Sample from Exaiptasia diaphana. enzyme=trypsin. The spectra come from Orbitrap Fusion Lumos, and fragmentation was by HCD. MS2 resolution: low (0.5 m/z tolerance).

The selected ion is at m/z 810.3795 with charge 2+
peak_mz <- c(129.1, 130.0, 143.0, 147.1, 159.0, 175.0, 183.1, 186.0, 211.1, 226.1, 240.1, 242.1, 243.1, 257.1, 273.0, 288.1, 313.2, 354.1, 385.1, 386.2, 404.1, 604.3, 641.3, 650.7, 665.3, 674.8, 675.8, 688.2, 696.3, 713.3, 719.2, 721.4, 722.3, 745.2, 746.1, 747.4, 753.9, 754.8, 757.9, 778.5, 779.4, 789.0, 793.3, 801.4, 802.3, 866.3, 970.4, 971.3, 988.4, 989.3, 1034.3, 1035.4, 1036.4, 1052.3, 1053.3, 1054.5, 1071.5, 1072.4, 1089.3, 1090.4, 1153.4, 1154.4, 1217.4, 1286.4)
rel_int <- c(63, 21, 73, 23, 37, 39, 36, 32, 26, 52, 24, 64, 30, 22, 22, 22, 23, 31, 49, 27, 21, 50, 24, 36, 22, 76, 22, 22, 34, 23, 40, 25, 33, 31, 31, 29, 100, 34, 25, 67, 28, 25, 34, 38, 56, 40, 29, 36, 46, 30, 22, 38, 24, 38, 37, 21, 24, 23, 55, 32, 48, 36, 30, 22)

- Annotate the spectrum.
  175.0: y1; 404.1: y3; 604.3: y5; 719.2: y6; 866.3: y7; 1052.3: y8; 1153.4: y9; 641.3: y10(2+); 753.9: y12(2+); 211.1: b2; 1034.3: y8-H2O; 183.1: a2; 801.4: prec-H2O(2+); 159.0: W immonium; 1154.4: y9 M+1

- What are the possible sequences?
  LPQQTWM(ox)DAETQR
Reliability: 99%

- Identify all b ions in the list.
  b2.

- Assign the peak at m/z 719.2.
  The peak at m/z 719.2 is the ion y6, which here means the last 6 residues (DAETQR), charge 1+.